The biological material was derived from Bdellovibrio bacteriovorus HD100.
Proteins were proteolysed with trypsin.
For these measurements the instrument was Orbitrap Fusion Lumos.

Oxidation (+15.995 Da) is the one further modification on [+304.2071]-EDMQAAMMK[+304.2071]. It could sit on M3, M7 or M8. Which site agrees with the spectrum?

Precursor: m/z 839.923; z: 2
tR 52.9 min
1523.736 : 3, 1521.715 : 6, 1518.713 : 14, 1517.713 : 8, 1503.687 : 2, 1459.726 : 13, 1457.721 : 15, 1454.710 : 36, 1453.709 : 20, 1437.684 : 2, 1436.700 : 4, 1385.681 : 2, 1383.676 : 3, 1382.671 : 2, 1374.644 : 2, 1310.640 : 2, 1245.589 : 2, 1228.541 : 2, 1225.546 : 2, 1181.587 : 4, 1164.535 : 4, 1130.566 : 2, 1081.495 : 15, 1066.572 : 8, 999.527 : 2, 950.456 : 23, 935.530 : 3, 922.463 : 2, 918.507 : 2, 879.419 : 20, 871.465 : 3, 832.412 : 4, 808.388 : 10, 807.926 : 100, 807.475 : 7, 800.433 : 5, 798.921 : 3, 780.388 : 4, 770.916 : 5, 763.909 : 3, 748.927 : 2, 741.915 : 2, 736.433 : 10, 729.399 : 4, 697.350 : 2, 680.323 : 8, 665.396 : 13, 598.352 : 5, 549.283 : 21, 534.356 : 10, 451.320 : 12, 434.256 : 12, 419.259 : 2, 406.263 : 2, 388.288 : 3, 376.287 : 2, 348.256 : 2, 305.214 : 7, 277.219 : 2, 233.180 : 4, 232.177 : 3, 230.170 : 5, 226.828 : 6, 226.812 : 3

The assignment to M8 agrees with y2 at 598.352 and b7 at 1081.495, while the assignment to M7 does not. Fits M8, not M3: b5 at 879.419, b6 at 950.456 and b7 at 1081.495. [+304.2071]-EDMQAAMM[+15.9949]K[+304.2071], with M8 as the site.

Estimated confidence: firm
What each peak is:
ion	m/z
whole tag	305.21
a1	406.26
b1	434.26
y1	451.32
y2-CH4SO	534.36
b2	549.28
y2	598.35
y3-CH4SO	665.40
b3	680.32
y3	729.40
y4-CH4SO	736.43
a4	780.39
y4	800.43
y5-CH4SO	807.48
prec-CH4SO^2	807.93
b4	808.39
y5	871.47
b5	879.42
a6	922.46
y6-CH4SO	935.53
b6	950.46
y6	999.53
y7-CH4SO	1066.57
b7	1081.50
y7	1130.57
b8-CH4SO	1164.54
b8	1228.54
y8	1245.59